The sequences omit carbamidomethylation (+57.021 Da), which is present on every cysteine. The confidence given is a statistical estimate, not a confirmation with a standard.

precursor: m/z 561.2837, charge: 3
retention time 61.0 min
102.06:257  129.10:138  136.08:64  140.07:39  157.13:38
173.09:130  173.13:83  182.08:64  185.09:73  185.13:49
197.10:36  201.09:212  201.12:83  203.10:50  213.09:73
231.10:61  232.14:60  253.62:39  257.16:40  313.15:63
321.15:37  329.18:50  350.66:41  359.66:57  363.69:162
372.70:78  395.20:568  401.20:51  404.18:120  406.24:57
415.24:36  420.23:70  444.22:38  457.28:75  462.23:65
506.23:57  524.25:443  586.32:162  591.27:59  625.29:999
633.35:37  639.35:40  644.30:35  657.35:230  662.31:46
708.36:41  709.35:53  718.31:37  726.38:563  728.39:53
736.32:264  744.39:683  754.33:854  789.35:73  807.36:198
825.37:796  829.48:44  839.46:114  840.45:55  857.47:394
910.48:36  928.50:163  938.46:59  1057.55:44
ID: KQSLEASLAETEGRY
Confidence: almost certain, 99%
Could also be: none
Protein match: Keratin, type I cytoskeletal 10 (KRT10, P13645)
Residues: 386-400
Protein's organism: Homo sapiens
Precursor neutral mass: 1680.829 Da
Order not shown by the fragments: K1-Q2, S3-L4, G13-R14
Peak annotations:
102.06,imm. E
136.08,imm. Y
157.13,internal LA-CO
173.09,internal EA-CO
173.13,internal SL-CO
182.08,y1
185.13,internal LA
201.09,internal EA
201.12,internal SL
203.10,internal ET-CO
213.09,internal ET-H2O
231.10,internal ET
253.62,y4-H2O++
257.16,b2
313.15,y5++
321.15,y2-NH3
329.18,b6++
363.69,b7-H2O++
372.70,b7++
395.20,y3
401.20,internal SLEA
404.18,y7-H2O++
420.23,b8-H2O++
444.22,internal TEGR
457.28,b4
506.23,y4-H2O
524.25,y4
586.32,b5
625.29,y5
639.35,b6-H2O
657.35,b6
726.38,b7-H2O
736.32,y6-H2O
744.39,b7
754.33,y6
807.36,y7-H2O
825.37,y7
829.48,a8
839.46,b8-H2O
857.47,b8
928.50,b9
938.46,y8
1057.55,b10

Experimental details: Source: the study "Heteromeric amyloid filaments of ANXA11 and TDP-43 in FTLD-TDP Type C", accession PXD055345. Sample origin: Homo sapiens. The sample: material: prefrontal cortex, sarkosyl-insoluble filament extract; clinical group: FTLD-TDP type C; extract: sarkosyl-insoluble, chymotrypsin digest; fraction: 1. The protein sample was treated with chymotrypsin for digestion. Acquisition details: instrument Q Exactive Plus, fragmentation HCD.